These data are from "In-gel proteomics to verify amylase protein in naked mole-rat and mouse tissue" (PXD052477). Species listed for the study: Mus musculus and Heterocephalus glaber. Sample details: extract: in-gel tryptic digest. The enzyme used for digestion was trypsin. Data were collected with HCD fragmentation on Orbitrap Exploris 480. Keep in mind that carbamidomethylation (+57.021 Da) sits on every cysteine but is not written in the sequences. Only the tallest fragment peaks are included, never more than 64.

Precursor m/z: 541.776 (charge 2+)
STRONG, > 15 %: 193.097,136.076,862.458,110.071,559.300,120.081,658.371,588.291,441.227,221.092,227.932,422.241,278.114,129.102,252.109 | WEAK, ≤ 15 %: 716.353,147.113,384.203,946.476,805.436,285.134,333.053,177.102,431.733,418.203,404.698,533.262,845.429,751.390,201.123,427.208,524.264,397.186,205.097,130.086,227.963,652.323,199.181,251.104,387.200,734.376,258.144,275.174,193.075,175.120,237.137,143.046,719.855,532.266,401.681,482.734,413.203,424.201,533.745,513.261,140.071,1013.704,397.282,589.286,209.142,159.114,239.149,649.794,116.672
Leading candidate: GYGFVHFQK
Confidence: 99%
Theoretical neutral mass: 1081.5345 Da; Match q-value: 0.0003; Neutral mass: 1081.537 Da; Residues whose order the peaks leave open: none
Annotated peaks:
110.07  imm(H)
120.08  imm(F)
129.10  y1-H2O+
130.09  y1-NH3+
136.08  imm(Y)
147.11  y1+
177.10  internal-GF-CO
193.10  a2+
205.10  internal-GF
209.14  internal-VH-CO
221.09  b2+
237.14  internal-VH
258.14  y2-NH3+
275.17  y2+
278.11  b3+
285.13  internal-HF
384.20  internal-FVH
404.70  b7++
422.24  y3+
431.73  y7++
441.23  internal-GFVH
513.26  y8++
533.26  precursor-NH3++
559.30  y4+
658.37  y5+
805.44  y6+
845.43  y7-NH3+
862.46  y7+